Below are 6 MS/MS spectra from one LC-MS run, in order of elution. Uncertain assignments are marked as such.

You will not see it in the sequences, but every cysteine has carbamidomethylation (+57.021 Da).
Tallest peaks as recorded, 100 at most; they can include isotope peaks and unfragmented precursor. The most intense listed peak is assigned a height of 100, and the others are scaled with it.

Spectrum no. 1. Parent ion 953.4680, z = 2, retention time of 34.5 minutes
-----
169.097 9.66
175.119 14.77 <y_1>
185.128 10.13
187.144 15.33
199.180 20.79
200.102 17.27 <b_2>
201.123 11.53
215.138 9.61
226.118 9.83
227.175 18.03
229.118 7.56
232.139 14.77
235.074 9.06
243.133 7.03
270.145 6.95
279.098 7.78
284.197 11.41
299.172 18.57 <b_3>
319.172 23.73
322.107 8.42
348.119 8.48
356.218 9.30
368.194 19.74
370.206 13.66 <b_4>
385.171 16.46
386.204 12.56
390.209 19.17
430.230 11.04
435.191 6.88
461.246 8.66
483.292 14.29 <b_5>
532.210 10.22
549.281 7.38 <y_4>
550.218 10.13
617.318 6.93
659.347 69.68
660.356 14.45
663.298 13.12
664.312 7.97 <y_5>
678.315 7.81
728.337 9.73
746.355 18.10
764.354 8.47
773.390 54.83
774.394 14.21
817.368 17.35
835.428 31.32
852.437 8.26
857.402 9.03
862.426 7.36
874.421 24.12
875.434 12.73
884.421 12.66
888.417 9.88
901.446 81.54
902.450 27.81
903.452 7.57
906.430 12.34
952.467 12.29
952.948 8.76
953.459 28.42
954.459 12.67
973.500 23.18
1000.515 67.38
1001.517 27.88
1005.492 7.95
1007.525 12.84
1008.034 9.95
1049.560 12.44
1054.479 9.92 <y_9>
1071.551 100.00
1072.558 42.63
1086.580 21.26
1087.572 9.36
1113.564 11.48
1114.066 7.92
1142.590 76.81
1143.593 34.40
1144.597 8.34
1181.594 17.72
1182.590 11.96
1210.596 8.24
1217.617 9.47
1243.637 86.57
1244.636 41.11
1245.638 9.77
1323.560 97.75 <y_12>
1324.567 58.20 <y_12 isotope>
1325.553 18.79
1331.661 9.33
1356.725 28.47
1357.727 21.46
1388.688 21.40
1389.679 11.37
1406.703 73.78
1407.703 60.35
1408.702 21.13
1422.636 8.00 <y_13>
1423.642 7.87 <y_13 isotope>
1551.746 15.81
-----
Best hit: AQVALVPGDAFGDDTCIR selected as M+1 (probable, 90%)
Molecular formula: C81H129N23O28S
Backbone bonds with an ion: 9 of 17

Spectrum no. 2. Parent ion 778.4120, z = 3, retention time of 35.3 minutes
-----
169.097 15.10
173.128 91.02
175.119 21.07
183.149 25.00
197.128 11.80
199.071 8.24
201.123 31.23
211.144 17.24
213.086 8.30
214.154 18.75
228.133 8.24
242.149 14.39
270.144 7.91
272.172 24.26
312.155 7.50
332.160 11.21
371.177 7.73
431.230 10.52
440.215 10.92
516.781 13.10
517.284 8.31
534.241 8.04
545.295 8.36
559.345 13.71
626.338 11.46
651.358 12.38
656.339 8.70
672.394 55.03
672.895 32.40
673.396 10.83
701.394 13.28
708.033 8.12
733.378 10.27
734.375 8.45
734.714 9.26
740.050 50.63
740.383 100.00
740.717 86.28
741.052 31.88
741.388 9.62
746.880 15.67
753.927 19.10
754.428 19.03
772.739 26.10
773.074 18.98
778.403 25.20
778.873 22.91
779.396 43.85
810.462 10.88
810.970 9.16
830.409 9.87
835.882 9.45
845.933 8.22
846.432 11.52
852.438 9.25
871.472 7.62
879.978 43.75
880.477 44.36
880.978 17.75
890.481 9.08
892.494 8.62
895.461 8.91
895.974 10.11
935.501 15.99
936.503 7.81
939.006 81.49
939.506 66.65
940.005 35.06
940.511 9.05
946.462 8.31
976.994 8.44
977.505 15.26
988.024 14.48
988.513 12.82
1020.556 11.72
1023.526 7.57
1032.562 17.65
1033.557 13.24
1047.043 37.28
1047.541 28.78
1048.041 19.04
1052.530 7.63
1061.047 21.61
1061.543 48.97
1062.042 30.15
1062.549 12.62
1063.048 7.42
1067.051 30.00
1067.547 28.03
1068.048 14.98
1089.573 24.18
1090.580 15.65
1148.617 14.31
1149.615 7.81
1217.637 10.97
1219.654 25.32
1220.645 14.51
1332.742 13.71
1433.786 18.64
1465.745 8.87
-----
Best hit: not identified

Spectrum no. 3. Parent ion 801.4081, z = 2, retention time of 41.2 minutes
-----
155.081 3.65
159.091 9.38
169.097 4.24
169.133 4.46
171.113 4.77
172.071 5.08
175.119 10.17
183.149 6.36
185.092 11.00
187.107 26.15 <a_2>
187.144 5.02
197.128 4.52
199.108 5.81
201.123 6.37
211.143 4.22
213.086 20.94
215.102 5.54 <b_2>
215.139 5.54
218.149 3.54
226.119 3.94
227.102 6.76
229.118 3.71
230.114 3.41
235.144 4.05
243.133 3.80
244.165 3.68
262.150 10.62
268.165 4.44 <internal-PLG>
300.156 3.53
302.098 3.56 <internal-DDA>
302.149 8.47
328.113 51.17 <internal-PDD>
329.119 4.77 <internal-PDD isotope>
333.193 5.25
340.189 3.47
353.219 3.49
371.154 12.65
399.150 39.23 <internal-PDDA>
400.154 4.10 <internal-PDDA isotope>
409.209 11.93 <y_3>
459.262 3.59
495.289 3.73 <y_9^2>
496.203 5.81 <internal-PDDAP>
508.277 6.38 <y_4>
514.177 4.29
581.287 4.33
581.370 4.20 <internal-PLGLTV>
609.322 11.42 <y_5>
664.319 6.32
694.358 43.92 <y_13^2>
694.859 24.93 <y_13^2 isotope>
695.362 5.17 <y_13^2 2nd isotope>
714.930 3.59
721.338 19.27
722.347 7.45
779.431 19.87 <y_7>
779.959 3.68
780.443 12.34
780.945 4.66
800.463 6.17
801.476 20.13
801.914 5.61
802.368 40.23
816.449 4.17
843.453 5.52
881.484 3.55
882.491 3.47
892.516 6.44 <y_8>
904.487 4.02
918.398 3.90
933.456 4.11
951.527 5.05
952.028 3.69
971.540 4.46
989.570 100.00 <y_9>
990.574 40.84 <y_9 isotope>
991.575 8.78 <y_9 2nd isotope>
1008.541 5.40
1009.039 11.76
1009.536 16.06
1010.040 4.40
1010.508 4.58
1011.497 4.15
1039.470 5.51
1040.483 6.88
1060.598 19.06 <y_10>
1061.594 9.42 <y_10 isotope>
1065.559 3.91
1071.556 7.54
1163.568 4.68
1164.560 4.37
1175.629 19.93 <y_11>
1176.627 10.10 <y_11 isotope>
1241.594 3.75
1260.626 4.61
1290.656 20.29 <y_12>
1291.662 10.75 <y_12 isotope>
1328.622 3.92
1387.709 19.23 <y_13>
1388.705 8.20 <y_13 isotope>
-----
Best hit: N(+0.98)VPDDAPLGLTVFDK (probable, 90%)
Molecular formula: C72H112N16O25
Backbone bonds with an ion: 10 of 14

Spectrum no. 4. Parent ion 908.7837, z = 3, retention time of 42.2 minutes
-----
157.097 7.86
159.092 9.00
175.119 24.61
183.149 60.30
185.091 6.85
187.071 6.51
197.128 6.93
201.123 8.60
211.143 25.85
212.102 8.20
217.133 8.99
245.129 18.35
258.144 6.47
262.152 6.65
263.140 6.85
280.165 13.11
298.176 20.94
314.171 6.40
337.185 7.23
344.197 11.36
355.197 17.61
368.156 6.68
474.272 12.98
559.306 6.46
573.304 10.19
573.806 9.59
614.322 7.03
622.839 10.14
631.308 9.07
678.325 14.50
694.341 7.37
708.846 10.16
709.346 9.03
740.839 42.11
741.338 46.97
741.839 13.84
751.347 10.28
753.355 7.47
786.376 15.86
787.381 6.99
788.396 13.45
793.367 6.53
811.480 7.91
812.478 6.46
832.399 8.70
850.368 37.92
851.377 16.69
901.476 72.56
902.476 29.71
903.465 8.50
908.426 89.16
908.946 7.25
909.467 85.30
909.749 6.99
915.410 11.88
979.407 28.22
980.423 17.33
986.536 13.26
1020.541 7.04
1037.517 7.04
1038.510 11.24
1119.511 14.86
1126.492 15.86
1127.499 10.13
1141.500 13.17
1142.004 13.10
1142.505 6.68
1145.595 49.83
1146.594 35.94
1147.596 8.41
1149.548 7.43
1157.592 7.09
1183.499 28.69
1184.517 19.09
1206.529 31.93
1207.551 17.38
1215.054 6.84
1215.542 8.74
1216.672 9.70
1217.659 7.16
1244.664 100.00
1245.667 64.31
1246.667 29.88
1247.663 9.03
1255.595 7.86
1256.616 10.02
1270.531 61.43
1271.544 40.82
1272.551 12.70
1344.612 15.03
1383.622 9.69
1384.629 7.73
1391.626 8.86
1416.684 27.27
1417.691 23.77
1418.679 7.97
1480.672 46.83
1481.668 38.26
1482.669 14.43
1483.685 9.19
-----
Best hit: not identified

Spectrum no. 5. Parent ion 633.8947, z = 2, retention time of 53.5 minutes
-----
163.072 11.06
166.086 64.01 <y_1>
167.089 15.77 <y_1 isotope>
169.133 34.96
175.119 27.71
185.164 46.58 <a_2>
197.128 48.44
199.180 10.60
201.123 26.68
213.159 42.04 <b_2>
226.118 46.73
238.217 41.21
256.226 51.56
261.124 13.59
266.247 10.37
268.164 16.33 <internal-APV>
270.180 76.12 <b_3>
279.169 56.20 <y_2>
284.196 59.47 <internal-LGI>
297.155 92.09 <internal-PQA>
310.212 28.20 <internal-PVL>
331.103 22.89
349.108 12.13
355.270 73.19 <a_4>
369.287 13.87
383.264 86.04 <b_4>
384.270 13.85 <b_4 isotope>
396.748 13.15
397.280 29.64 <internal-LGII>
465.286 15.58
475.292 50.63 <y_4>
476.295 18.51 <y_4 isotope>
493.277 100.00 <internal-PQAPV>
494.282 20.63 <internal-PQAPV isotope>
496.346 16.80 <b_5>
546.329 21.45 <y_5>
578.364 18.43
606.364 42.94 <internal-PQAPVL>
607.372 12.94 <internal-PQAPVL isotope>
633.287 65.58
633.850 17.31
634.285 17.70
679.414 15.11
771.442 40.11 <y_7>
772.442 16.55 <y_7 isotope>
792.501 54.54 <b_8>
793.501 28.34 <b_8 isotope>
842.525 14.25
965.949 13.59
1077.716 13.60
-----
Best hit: VLGIIPQAPVLF (secure, 99%)
Molecular formula: C63H103N13O14
Backbone bonds with an ion: 8 of 11

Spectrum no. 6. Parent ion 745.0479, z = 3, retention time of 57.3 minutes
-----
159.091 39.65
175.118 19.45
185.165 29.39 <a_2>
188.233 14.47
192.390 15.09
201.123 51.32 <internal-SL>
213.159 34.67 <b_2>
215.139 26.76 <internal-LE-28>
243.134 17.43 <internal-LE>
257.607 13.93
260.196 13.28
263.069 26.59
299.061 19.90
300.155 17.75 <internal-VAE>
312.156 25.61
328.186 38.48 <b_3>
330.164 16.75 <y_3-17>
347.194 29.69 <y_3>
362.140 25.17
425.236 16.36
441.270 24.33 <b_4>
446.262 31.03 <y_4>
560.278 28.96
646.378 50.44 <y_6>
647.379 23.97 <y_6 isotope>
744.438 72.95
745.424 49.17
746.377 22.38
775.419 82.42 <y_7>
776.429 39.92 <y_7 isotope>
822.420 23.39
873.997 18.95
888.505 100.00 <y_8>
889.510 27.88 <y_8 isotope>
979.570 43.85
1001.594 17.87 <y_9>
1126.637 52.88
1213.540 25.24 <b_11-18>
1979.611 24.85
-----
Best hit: VLDLLEDACDSLLESIVAEK selected as M+1 (probable, 90%)
Molecular formula: C96H162N22O36S
Backbone bonds with an ion: 9 of 19

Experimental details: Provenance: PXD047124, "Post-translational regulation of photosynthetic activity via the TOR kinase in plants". Derived from Nicotiana benthamiana. Conditions of this sample: material: leaf; treatment: biotin labelling; time: 2 h; extract: streptavidin enrichment of biotinylated proteins. The digest was prepared with trypsin. Instrument and fragmentation method: Q Exactive, HCD.